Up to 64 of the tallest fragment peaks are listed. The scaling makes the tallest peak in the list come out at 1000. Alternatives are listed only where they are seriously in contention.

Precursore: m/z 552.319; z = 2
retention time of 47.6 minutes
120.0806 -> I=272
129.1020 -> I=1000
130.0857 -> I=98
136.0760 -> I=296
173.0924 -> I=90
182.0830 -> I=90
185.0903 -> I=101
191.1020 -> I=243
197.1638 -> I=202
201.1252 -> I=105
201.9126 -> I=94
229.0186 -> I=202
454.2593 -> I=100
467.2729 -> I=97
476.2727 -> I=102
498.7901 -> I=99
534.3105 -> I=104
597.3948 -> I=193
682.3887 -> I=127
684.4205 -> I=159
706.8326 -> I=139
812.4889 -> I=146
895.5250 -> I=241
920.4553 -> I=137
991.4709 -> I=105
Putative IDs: {"KIIELSQTTA": "high"}
Modified residues: none
Theoretical neutral mass: 1102.6234 Da
Explained intensity: 26%
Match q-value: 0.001
Source protein: Neural cell adhesion molecule 2 (NCAM2, O15394)
Location: 503-512
Protein's organism: Homo sapiens
Precursor neutral mass: 1102.623 Da
Annotation: 191.1020 y2 | 597.3948 b5 | 684.4205 b6 | 812.4889 b7 | 173.0924 y2-H2O | 895.5250 b8-H2O | 498.7901 b9-H2O(2+)

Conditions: Organism(s): Homo sapiens. Conditions of this sample: material: frontal cortex; clinical group: Alzheimer's disease. The digesting enzyme was Lys-N. Data were collected with HCD fragmentation on Orbitrap Eclipse.